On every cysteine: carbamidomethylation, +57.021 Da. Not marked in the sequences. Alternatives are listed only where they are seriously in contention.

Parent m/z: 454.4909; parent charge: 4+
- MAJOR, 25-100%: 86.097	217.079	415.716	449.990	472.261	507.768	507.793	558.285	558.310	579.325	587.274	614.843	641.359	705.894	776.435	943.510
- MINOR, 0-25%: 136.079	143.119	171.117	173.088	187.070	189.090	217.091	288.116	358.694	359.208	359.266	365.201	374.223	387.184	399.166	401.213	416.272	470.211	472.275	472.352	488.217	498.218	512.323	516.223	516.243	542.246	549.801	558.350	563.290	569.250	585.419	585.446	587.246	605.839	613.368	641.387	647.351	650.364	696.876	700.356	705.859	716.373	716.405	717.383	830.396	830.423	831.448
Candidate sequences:
#1 TDAVEALTALNHYQIR (99%)
PTMs: none; Formula: C79H127N23O26; Theoretical neutral mass: 1813.9323 Da; Precursor mass error: +1.2 ppm; Cleavages seen: 11 of 15; From protein: Heterogeneous nuclear ribonucleoprotein L-like (HNRNPLL, Q8WVV9); Protein positions: 507-522; Protein's organism: Homo sapiens; Measured neutral mass: 1813.934 Da; Order not fixed by the main ion series: T1-D2, Y13-R16
Peak labels: {"86.097": "Imm-L/I", "187.070": "internal-DA", "189.090": "a2", "217.079": "b2", "288.116": "b3", "358.694": "y5 2+", "387.184": "b4", "415.716": "y6 2+", "449.990": "prec-H2O 4+", "472.261": "y7 2+", "498.218": "b5-H2O", "507.768": "y8 2+", "516.223": "b5", "558.310": "y9 2+", "569.250": "b6-H2O", "579.325": "y4", "587.274": "b6", "605.839": "y10-H2O 2+", "614.843": "y10 2+", "641.359": "y11-H2O 2+", "650.364": "y11 2+", "700.356": "b7", "716.373": "y5", "830.423": "y6", "943.510": "y7"}

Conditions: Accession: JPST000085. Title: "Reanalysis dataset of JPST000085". Origin (species): Homo sapiens. The sample: strain: 585A1 induced pluripotent stem cell line; material: cells. The protein sample was treated with trypsin for digestion. Note that the instrument was TripleTOF 5600.